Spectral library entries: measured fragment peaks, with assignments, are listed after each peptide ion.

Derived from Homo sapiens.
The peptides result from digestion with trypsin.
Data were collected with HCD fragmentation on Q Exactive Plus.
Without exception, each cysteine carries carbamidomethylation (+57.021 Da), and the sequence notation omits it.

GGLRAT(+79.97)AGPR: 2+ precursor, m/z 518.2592
110.072 <2>
112.087 <5> <imm R-NH3>
115.087 <2>
125.071 <1>
129.102 <8>
158.092 <3> <y1-NH3>
175.119 <9> <y1>
246.158 <2>
255.145 <4> <y2-NH3>
272.172 <5> <y2>
299.062 <1>
329.194 <2> <y3>
347.191 <1>
352.700 <4>
384.235 <3> <b4>
400.230 <7> <y4>
403.734 <2>
435.733 <1>
452.913 <4>
453.248 <1>
458.919 <1>
459.247 <1>
460.264 <8>
460.759 <8>
461.252 <3>
469.270 <100> <p-H3PO4 2+>
478.275 <30>
483.267 <2> <y5-H3PO4>
538.309 <7> <b6-H3PO4>
554.304 <6> <y6-H3PO4>
609.341 <3> <b7-H3PO4>
610.273 <1>
666.367 <5> <b8-H3PO4>
679.301 <1>
693.378 <1>
Confidence: 0.99